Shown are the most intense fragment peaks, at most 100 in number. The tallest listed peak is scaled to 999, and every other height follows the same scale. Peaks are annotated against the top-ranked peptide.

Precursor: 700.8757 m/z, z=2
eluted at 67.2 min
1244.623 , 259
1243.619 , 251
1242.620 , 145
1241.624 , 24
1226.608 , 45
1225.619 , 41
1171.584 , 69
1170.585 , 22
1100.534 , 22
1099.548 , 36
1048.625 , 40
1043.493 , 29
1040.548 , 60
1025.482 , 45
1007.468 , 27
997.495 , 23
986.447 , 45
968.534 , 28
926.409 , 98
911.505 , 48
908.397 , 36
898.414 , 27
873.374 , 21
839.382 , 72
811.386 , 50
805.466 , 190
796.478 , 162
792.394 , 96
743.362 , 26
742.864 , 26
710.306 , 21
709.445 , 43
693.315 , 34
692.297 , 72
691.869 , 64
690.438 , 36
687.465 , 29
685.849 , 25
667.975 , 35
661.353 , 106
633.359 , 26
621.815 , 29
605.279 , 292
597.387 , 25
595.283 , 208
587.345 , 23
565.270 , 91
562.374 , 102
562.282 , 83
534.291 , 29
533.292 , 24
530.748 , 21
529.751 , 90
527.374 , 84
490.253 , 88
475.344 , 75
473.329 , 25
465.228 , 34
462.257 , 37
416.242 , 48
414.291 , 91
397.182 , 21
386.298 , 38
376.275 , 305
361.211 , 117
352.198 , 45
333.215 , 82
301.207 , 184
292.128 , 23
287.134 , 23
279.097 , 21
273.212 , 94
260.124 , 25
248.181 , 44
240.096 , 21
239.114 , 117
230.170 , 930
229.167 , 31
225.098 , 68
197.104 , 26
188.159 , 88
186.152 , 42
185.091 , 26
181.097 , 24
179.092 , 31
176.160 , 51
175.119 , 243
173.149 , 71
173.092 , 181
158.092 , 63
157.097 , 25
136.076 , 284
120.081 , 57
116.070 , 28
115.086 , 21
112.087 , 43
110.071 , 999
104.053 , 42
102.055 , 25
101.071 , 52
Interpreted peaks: 102.06 is immonium E, 104.05 is immonium M, 120.08 is immonium F, 230.17 is whole tag, 333.22 is a1, 361.21 is b1, 376.28 is y1, 462.26 is a2, 475.34 is y2, 490.25 is b2, 562.37 is y3, 605.28 is b3, 691.87 is precursor-18^2+, 709.45 is y4, 796.48 is y5, 811.39 is a5, 839.38 is b5, 898.41 is a6, 908.40 is b6-18, 911.51 is y6, 926.41 is b6, 1007.47 is b7-18, 1025.48 is b7, 1040.55 is y7
Ranking:
1. (+229.16)-MEDSFSVK(+229.16) (prob. 99%)
PTMs: a TMT 6/10/11-plex tag on the N-terminus and a TMT 6/10/11-plex tag on K8 | Monoisotopic mass: 1399.7423 Da | Precursor mass error: -3.9 ppm | Bonds covered: 7 of 7 | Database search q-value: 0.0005 | Order not fixed by the main ion series: none

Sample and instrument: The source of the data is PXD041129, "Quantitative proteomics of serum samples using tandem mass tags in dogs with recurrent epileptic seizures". In terms of species, the sample is from Canis lupus. The sample: material: serum. Digestion of the proteins employed trypsin. Recorded on Q Exactive.